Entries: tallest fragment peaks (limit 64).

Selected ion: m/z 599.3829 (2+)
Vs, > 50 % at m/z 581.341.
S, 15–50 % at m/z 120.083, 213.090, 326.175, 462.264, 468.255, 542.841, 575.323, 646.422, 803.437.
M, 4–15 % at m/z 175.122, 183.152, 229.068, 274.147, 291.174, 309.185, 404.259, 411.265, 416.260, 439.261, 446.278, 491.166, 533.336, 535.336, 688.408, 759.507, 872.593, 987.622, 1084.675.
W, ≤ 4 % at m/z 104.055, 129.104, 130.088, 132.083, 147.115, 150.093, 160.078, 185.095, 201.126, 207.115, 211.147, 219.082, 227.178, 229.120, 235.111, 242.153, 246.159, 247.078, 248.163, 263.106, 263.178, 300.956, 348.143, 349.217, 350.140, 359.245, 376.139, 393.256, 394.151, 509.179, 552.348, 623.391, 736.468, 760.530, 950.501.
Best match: IPDLILALTTK
Chance of being right: 99%
Mods: none | Chemical formula: C56H100N12O16 | Monoisotopic mass: 1196.7380 Da | Error: +11.0 ppm | Explained intensity: 29% | Backbone bonds with an ion: 9 of 10 | Protein: ABC transporter substrate-binding protein/permease (RAK27_05970, A0AAW9K7D5) | Measured neutral mass: 1196.751 Da
Annotation: 129.104 (y1-H2O); 130.088 (y1-NH3); 147.115 (y1); 183.152 (a2); 211.147 (b2); 248.163 (y2); 326.175 (b3); 411.265 (a4); 439.261 (b4); 533.336 (y5); 542.841 (y10++); 552.348 (b5); 646.422 (y6); 736.468 (b7); 759.507 (y7); 872.593 (y8); 987.622 (y9); 1084.675 (y10)

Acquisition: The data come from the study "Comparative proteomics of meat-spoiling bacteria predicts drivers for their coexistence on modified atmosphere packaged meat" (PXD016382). Sample details: material: bacterial cells; medium: meat simulation medium; time: exponential growth phase. Cleavage enzyme: trypsin. Which instrument and fragmentation? Q Exactive HF-X and HCD.